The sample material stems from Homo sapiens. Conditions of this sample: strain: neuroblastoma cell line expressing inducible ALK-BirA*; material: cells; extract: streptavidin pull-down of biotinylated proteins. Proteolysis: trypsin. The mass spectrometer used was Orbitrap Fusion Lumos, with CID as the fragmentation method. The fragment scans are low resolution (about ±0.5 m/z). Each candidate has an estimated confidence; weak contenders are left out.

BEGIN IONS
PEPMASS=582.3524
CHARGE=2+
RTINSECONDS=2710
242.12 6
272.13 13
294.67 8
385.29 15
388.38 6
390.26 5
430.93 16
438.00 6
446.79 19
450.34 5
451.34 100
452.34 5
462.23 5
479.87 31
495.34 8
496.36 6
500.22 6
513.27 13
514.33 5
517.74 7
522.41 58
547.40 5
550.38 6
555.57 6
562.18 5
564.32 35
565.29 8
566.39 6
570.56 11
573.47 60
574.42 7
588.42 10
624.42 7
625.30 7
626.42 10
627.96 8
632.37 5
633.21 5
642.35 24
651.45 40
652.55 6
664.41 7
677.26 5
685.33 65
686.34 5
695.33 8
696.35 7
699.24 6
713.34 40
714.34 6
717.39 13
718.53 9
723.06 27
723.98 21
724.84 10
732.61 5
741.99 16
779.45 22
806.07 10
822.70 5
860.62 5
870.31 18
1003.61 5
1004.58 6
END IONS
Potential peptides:
* TGILQEAK[TMTpro] (0.99)
Mods: a TMTpro tag on K8
Theoretical neutral mass: 1162.6882 Da
Mass error: +1.7 ppm
Intensity explained: 49%
Backbone bonds with an ion: 5 of 7
Protein: Synaptopodin-2 (SYNPO2, Q9UMS6)
Organism: Homo sapiens
Marked peaks:
451.34: y1
522.41: y2
651.45: y3
779.45: y4
390.26: y4++
446.79: y5++
272.13: b3
385.29: b4
513.27: b5
642.35: b6
713.34: b7
495.34: b5-H2O
624.42: b6-H2O
625.30: b6-NH3
695.33: b7-H2O
573.47: precursor-H2O++
452.34: y1 M+1
514.33: b5 M+1
652.55: y3 M+1
714.34: b7 M+1